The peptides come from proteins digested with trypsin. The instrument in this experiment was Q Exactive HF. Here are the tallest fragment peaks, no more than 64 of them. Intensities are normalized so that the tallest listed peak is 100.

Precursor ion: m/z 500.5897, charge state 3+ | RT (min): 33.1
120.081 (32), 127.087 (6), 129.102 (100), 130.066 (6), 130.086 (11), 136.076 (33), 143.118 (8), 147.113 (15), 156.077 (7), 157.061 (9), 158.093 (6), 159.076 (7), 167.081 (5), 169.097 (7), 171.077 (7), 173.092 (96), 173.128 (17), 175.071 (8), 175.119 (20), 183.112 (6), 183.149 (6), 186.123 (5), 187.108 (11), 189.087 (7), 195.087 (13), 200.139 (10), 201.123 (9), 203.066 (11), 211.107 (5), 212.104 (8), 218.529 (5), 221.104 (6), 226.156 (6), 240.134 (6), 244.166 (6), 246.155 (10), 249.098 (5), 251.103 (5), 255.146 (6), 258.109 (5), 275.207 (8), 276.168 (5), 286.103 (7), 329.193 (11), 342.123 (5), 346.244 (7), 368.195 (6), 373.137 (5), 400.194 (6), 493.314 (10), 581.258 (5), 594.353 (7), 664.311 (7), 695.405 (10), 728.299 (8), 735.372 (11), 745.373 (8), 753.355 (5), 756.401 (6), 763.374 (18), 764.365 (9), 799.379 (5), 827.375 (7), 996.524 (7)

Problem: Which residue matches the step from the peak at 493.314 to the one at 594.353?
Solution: The peaks are 101.039 apart, matching threonine (T) with residue mass 101.048.

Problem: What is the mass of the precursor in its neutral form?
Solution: Taking the proton mass 1.00728 off the m/z and then multiplying by 3 gives 1498.747 Da.

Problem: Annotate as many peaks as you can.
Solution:
ion	m/z
y1 +K	147.11
y2 +K	275.21
y3 +A	346.24
y4 +F	493.31
y5 +T	594.35
y6 +T	695.41
y9 +SDV	996.52
b2 +IS	201.12
y1-H2O	129.10
y1-NH3	130.09
b2-H2O	183.11
a2	173.13
imm(F)	120.08

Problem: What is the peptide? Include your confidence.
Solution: ISDSTSDVTTFAKK (confidence 99%)

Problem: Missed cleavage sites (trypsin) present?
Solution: 1 missed, following K13.